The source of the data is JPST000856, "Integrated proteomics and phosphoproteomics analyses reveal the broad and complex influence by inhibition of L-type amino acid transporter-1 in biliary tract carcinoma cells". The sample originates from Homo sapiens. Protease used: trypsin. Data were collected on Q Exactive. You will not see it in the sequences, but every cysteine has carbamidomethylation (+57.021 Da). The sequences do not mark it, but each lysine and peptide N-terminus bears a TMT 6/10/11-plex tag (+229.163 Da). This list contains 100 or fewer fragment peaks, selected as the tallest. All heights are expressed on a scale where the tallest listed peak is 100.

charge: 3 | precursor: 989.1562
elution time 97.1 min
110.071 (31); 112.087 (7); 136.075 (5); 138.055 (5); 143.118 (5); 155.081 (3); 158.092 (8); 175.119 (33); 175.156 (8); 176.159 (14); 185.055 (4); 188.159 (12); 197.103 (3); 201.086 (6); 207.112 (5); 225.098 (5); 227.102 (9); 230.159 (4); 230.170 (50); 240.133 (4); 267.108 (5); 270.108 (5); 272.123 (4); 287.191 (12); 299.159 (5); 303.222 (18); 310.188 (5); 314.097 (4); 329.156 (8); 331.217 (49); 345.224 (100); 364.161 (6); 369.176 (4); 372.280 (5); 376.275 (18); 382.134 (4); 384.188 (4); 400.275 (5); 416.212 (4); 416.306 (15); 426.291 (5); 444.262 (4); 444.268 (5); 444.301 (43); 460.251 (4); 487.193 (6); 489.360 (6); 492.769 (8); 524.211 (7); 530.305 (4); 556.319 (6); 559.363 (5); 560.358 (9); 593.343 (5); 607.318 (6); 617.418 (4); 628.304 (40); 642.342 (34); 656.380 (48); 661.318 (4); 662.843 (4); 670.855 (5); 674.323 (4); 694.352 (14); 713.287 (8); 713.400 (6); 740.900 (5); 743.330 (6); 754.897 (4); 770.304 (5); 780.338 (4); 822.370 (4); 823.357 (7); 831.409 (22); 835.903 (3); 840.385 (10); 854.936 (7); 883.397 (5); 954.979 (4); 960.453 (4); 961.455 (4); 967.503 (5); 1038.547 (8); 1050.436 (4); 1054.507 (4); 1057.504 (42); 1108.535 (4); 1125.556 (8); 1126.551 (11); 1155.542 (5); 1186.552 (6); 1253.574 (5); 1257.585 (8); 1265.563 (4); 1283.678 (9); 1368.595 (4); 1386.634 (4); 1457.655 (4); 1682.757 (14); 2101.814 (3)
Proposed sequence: TLPN(+0.98)GRDALDGPAAEAEPEHSFDGLR 0.99
Modifications: deamidation on N4
Chemical formula: C124[13C]4H198N35[15N]O45
Bonds covered: 19 of 25
Source protein: Plectin (PLEC, Q15149)
Organism: Homo sapiens
Measured neutral mass: 2964.447 Da
Identified fragments: y1 = 175.119 | y3 = 345.224 | y4 = 460.251 | y5 = 607.318 | y6 = 694.352 | y7 = 831.409 | y7^2 = 416.212 | y8 = 960.453 | y9 = 1057.504 | y10 = 1186.552 | y11 = 1257.585 | y12 = 1386.634 | y13 = 1457.655 | y22^2 = 1155.542 | b1 = 331.217 | b2 = 444.301 | b4 = 656.380 | b5 = 713.400 | b7^2 = 492.769 | b10 = 1283.678 | b10^2 = 642.342 | b11^2 = 670.855 | b13^2 = 754.897 | b15^2 = 854.936 | b17^2 = 954.979 | y1-NH3 = 158.092 | b2-H2O = 426.291 | b7-NH3 = 967.503 | b8-NH3 = 1038.547 | a1 = 303.222 | a2 = 416.306 | internal GP = 155.081 | internal HS-CO = 197.103 | internal AE = 201.086 | internal HS = 225.098 | internal EP = 227.102 | internal PAA = 240.133 | internal EH = 267.108 | internal PN(+0.98)G = 270.108 | internal AAE = 272.123 | internal N(+0.98)GR = 329.156 | internal PEH = 364.161 | internal PAAE = 369.176 | internal HSFD = 487.193 | internal PEHSFD = 713.287 | H immonium = 110.071 | R-NH3 immonium = 112.087 | intact tag = 230.170 | y8 isotope = 961.455